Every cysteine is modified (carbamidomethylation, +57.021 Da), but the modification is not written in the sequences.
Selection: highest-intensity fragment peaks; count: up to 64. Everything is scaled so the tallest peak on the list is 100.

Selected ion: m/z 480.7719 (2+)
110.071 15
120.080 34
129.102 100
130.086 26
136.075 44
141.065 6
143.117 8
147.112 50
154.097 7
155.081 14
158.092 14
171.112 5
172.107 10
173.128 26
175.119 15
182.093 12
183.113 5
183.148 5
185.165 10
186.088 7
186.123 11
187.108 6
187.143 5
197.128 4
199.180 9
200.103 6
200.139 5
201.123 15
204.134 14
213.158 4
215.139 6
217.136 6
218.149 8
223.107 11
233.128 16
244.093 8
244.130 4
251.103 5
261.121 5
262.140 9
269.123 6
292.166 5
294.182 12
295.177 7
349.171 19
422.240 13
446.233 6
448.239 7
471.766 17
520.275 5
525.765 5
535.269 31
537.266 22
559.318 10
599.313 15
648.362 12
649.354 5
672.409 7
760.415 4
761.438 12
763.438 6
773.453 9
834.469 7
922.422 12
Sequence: QALISVSDK [confident]
Calculated mass: 959.5288 Da; Error: +0.5 ppm; Bond coverage: 7 of 8; Measured neutral mass: 959.529 Da; Stretches of unproven order: Q1-A2
Interpreted peaks:
147.112	y1+
262.140	y2+
349.171	y3+
448.239	y4+
535.269	y5+
648.362	y6+
761.438	y7+
200.103	b2+
129.102	y1-H2O+
130.086	y1-NH3+
244.130	y2-H2O+
182.093	b2-H2O+
295.177	b3-H2O+
172.107	a2+
471.766	prec-H2O++

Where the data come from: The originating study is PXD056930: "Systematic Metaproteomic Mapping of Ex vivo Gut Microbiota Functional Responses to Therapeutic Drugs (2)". Recorded for this sample: organism: human gut metagenome; material: feces (ex vivo cultured gut microbiota). Protease used: trypsin. The measurements used Orbitrap Exploris 480 as the mass spectrometer and HCD for fragmentation.